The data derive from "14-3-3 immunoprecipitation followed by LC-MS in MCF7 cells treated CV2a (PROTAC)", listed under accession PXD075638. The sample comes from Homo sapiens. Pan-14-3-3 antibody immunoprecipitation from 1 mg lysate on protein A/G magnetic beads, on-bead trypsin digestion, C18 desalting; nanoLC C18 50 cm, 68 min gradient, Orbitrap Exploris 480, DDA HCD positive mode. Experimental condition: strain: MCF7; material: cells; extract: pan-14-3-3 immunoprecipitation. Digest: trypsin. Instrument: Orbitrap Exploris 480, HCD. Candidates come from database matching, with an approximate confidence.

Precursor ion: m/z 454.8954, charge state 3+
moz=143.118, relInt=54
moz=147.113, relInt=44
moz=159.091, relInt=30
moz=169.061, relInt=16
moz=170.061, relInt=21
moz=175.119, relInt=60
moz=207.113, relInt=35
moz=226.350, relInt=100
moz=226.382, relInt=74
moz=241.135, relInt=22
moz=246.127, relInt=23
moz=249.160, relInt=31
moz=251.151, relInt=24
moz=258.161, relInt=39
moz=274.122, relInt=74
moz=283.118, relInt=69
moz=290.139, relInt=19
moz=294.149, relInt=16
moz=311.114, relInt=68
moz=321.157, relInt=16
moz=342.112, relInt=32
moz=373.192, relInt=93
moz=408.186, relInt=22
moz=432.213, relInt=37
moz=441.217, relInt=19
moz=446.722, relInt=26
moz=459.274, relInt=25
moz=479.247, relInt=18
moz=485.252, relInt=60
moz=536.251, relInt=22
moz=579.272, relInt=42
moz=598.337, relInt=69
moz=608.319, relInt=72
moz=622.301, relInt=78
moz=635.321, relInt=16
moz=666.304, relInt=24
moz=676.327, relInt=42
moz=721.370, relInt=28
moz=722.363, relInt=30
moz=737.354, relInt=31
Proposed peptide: YIEHLEAVTC(+57.02)K (confidence 65%)
Matched peaks: 147.11 is y1, 249.16 is a2, 408.19 is y3, 479.25 is y8^2